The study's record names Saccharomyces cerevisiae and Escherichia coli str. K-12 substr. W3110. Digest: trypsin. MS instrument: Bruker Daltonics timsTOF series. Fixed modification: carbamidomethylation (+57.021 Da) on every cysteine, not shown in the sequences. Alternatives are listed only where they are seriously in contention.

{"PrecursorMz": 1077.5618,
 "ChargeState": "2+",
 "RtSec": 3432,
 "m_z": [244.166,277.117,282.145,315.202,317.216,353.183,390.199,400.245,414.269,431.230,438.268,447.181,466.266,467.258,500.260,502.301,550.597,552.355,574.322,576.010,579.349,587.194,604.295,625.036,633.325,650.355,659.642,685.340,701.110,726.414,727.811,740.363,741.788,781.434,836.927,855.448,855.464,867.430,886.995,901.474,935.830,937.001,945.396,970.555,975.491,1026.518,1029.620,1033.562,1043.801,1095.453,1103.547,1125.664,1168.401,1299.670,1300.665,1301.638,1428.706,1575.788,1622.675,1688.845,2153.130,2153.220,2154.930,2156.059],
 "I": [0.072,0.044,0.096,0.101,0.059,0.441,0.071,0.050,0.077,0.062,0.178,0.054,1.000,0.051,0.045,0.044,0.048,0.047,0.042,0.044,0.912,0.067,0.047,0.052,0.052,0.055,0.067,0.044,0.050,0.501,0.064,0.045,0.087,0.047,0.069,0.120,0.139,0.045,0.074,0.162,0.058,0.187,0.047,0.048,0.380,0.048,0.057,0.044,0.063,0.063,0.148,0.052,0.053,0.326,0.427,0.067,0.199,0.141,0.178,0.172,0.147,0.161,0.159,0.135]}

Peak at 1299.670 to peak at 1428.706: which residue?
Gap of 129.036 observed, consistent with residue mass 129.043 for glutamate (E).

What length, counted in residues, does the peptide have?
Residues: 21.

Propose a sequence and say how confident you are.
[Gln->pyro-Glu]-QVAAIIFEPVQGEGGFNVAPK (prob. 0.99)

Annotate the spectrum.
m/z 466.266: b5
m/z 579.349: b6
m/z 726.414: b7
m/z 353.183: b4
m/z 1300.665: y13 13C
m/z 975.491: y10
m/z 1299.670: y13
m/z 1428.706: y14
m/z 937.001: y18 2+
m/z 438.268: a5
m/z 1688.845: y16
m/z 901.474: y17 2+
m/z 1103.547: y11
m/z 1575.788: y15
m/z 855.464: b8
m/z 315.202: y3
m/z 282.145: b3
m/z 414.269: y4
m/z 244.166: y2
m/z 1033.562: b10-H2O
m/z 277.117: int(FE)

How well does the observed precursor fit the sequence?
Error in ppm: -3.1 (calculated m/z 1077.5651).